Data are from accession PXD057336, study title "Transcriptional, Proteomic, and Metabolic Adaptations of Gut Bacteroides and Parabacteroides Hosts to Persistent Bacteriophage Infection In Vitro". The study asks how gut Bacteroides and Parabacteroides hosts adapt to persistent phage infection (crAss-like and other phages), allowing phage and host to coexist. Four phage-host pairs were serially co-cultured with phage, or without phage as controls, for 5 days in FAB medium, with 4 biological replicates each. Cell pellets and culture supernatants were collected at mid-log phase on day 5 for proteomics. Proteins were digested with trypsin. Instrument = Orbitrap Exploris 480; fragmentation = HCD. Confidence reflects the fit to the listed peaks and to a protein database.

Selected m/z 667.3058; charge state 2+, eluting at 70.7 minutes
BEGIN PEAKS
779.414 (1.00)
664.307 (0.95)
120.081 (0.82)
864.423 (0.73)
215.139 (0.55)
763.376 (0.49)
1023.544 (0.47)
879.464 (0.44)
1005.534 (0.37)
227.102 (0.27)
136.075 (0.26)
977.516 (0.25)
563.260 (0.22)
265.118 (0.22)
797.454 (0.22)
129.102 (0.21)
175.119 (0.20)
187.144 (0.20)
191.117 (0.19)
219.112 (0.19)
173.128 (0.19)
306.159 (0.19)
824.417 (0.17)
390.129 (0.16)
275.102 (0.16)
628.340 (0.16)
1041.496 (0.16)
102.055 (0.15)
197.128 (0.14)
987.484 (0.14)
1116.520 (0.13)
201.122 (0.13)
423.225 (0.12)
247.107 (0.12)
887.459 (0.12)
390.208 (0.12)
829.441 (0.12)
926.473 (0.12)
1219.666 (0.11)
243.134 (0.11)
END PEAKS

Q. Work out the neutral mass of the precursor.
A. Result 1332.597 Da; calc: (m/z − 1.00728) × 2.

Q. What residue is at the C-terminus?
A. R (arginine).

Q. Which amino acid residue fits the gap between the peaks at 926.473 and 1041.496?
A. The observed gap, 115.023, agrees with the residue mass of aspartate (D), 115.027.

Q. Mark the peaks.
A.
- y1, 175.119
- y5 2+, 306.159
- y7, 779.414
- y7 2+, 390.208
- y8, 926.473
- y9, 1041.496
- b2-H2O, 275.102
- b3-H2O, 390.129
- a1, 102.055
- a2, 265.118
- F immonium, 120.081
- Y immonium, 136.075

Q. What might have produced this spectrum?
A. EYDFPASTTFR (0.99)
Probable co-eluting peptide: ELTSRPLPEITVTQEMR [z=3] - b2 243.134, y4 563.260, y5 664.307, y6 763.376, b7 797.454, y7 864.423, b9 1023.544